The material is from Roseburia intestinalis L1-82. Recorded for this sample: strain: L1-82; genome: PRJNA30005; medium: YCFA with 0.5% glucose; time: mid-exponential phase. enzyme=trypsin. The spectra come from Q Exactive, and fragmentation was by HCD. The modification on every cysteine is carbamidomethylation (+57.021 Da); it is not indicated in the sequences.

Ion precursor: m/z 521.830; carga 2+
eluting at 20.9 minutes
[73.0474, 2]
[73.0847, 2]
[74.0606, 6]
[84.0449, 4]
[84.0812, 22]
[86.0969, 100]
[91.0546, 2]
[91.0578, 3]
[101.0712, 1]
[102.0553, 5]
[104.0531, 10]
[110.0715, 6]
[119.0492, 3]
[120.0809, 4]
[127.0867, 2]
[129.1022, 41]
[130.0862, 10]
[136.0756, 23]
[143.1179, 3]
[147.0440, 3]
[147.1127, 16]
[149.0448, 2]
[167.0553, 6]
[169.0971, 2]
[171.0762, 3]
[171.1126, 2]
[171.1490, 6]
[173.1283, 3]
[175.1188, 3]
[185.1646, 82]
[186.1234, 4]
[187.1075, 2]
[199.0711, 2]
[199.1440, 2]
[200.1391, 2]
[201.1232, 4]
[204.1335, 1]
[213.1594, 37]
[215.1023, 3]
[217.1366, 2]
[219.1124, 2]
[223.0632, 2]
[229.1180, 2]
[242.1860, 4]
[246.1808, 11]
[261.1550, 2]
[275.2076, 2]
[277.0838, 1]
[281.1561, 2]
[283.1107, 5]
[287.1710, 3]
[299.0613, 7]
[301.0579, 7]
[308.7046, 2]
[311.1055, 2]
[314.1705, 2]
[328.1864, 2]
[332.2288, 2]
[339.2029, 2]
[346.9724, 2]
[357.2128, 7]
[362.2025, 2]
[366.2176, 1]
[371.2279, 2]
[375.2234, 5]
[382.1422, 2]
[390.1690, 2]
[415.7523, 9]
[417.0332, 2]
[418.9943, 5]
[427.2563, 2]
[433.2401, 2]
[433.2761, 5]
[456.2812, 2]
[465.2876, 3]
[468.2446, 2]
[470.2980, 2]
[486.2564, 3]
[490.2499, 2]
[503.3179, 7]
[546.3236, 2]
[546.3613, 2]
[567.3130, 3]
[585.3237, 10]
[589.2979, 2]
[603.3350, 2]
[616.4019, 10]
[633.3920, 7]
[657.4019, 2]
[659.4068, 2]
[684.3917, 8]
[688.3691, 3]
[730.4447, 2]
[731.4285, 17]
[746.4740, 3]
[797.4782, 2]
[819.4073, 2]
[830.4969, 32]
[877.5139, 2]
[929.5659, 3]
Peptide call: LVVDIKEVK (confidence 0.99)
Matched intensity: 68% | Cleavages seen: 8 of 8 | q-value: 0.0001 | Organism: Roseburia intestinalis | Order not fixed by the main ion series: none
Identified fragments: 86.0969 (immonium L/I), 185.1646 (a2), 129.1022 (y1-H2O), 213.1594 (b2), 830.4969 (y7), 84.0812 (immonium K-NH3), 731.4285 (y6), 147.1127 (y1), 246.1808 (y2), 130.0862 (y1-NH3), 616.4019 (y5), 415.7523 (y7++), 357.2128 (y3-H2O), 503.3179 (y4), 171.1490 (int(VV-CO)), 102.0553 (immonium E), 375.2234 (y3), 84.0449 (immonium E-H2O), 242.1860 (int(IK)), 201.1232 (int(DI-CO)), 215.1023 (int(VD)), 465.2876 (y8++), 929.5659 (y8), 486.2564 (int(DIKE)), 427.2563 (b4), 199.1440 (int(VV)), 456.2812 (y8-H2O++), 187.1075 (int(VD-CO)), 229.1180 (int(DI)), 470.2980 (int(IKEV)), 371.2279 (int(IKE)), 328.1864 (int(VDI)), 314.1705 (int(VVD)), 308.7046 (y5++), 797.4782 (b7), 366.2176 (y6++)
Another precursor seems to contribute: AKM(ox)EIVMLSITGKK (3+), giving 200.1391 (b2), 275.2076 (y2), 332.2288 (y3), 433.2761 (y4), 546.3613 (y5), 589.2979 (b5), 633.3920 (y6), 688.3691 (b6), 746.4740 (y7), 819.4073 (b7), 877.5139 (y8)